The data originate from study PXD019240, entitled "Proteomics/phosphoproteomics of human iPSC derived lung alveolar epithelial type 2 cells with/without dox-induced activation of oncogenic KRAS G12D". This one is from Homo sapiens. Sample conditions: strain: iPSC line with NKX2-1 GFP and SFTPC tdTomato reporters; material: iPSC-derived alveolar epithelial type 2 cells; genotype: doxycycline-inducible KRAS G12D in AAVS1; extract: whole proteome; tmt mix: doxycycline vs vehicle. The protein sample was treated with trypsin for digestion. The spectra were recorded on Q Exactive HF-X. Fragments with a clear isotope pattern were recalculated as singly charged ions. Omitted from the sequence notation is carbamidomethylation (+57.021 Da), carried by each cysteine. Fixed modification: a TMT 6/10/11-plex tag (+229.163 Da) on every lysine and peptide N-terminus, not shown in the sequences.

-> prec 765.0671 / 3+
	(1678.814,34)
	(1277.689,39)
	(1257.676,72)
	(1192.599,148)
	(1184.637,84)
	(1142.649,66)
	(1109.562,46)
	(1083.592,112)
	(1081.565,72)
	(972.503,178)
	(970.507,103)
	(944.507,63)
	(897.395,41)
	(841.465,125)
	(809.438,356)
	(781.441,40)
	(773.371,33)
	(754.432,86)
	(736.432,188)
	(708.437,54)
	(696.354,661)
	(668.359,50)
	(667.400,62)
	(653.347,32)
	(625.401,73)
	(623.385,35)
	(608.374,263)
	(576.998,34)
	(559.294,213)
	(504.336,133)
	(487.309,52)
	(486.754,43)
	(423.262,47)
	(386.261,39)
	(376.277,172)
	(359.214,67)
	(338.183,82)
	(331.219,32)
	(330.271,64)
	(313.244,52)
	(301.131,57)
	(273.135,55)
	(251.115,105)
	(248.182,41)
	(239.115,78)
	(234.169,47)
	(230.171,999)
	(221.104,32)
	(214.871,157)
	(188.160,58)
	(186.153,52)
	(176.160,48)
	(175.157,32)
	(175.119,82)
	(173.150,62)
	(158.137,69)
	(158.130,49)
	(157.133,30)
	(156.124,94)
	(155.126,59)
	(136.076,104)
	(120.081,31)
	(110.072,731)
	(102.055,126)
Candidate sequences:
1) EAEHLYHTLESSYQK [near certain]
Mods: only the fixed ones; Error: +0.1 ppm; From protein: CLIP-associating protein 1 (CLASP1, Q7Z460); Position in protein: 520-534; Species: Homo sapiens; Neutral mass: 2292.179 Da; Order taken from the database: A2-E3
Peaks accounted for: [(102.06, "immonium E"), (110.07, "immonium H"), (136.08, "immonium Y"), (221.10, "internal-HT-H2O"), (230.17, "tag ion"), (239.12, "internal-HT"), (273.14, "internal-YH-CO"), (301.13, "internal-YH"), (331.22, "a1+"), (359.21, "b1+"), (376.28, "y1+"), (486.75, "b6++"), (487.31, "y2-NH3+"), (504.34, "y2+"), (559.29, "b3+"), (653.35, "b9-H2O++"), (667.40, "y3+"), (668.36, "a4+"), (696.35, "b4+"), (754.43, "y4+"), (781.44, "a5+"), (809.44, "b5+"), (841.47, "y5+"), (944.51, "a6+"), (970.51, "y6+"), (972.50, "b6+"), (1081.57, "a7+"), (1083.59, "y7+"), (1109.56, "b7+"), (1184.64, "y8+"), (1192.60, "b8-H2O+")]